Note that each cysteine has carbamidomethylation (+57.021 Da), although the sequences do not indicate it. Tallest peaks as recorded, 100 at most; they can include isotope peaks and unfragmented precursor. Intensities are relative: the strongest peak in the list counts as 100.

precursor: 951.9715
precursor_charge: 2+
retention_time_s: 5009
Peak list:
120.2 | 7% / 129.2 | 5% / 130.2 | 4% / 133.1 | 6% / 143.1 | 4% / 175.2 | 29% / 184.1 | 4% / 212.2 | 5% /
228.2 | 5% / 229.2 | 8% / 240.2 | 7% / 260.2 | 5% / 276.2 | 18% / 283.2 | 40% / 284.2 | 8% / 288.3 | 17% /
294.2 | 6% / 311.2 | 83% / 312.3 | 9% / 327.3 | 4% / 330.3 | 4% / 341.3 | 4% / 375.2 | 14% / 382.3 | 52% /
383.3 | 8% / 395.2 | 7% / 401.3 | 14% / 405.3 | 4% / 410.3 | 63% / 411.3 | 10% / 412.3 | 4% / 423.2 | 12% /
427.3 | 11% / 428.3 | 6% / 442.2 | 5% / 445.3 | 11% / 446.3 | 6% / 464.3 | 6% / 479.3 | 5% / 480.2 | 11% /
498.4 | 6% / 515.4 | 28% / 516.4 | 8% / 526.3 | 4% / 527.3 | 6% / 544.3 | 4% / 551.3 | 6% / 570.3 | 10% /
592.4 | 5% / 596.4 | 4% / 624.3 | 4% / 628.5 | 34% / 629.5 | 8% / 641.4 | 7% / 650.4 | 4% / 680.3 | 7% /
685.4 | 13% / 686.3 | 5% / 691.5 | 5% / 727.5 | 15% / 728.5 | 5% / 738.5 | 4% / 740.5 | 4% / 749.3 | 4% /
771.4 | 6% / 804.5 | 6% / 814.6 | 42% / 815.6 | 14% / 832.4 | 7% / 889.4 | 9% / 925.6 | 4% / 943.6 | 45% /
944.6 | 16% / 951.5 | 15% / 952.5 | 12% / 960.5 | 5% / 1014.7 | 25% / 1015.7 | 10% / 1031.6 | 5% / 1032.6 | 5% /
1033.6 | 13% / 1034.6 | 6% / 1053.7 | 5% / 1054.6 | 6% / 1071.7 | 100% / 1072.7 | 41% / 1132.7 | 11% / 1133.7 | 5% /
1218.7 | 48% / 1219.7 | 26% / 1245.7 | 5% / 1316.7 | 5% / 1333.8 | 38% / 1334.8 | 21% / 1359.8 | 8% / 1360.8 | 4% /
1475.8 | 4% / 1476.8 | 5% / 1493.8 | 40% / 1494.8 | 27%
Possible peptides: {"(-17.03)-QGAAVCDFGAESVLNLIR": "confident"}
Mods: cyclisation to pyroglutamate on the N-terminus
Calculated mass: 1901.9305 Da
Precursor error: -1.1 ppm
Backbone bonds with an ion: 15 of 17
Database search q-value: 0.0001
Source protein: Creatinase N-terminal domain-containing protein (A0A913XC17)
Residues: 196-213
Precursor neutral mass: 1901.928 Da
Stretches of unproven order: Q1-A3
Peak annotations:
mz,ion
1071.7,y10
311.2,b4
410.3,b5
382.3,a5
1218.7,y11
943.6,y8
814.6,y7
1072.7,y10 iso1
283.2,a4
1493.8,y13
1333.8,y12
628.5,y5
175.2,y1
515.4,y4
1494.8,y13 iso1
1219.7,y11 iso1
1014.7,y9
1334.8,y12 iso1
288.3,y2
944.6,y8 iso1
727.5,y6
401.3,y3
815.6,y7 iso1
685.4,b7
570.3,b6
1015.7,y9 iso1
411.3,b5 iso1
889.4,b9
629.5,y5 iso1
516.4,y4 iso1
832.4,b8
120.2,imm. F
240.2,b3
294.2,b4-NH3
804.5,a8
1054.6,y10-NH3
498.4,y4-NH3
1476.8,y13-NH3
728.5,y6 iso1
212.2,a3
1053.7,y10-H2O
960.5,b10
1316.7,y12-NH3
686.3,b7 iso1
1475.8,y13-H2O
925.6,y8-H2O

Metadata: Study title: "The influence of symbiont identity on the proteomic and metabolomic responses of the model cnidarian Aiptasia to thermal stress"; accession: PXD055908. The sample derives from Exaiptasia diaphana. The sample: material: host tissue fraction (symbionts removed). The enzyme used for digestion was trypsin. The instrument in this experiment was Orbitrap Fusion Lumos; ions were fragmented by HCD. MS2 resolution: low (0.5 m/z tolerance).